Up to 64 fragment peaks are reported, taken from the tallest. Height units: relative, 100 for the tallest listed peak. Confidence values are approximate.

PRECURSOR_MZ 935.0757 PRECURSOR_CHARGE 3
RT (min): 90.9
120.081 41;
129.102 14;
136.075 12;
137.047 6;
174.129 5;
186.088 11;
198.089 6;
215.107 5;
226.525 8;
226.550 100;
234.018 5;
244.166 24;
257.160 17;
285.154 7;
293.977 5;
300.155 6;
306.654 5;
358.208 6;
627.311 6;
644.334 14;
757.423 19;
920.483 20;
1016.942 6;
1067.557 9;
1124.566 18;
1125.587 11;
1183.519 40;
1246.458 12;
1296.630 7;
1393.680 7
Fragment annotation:
ion	m/z
immonium F	120.081
y1-H2O	129.102
immonium Y	136.075
b3	186.088
y2	244.166
a4	257.160
b4	285.154
y3	358.208
y6-NH3	627.311
y6	644.334
y7	757.423
y8	920.483
y9	1067.557
y10	1124.566
b12	1246.458
y14-NH3	1393.680
Potential peptides:
1) GAGVEGEDDDWDFGTGAGFYLNATNPK	good
Modified residues: none
Cleavages seen: 10 of 26
Observed mass: 2802.205 Da

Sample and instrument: The sample was prepared from Fomitopsis pinicola. The proteins had been digested by trypsin. Analysis was carried out on Orbitrap Exploris 480.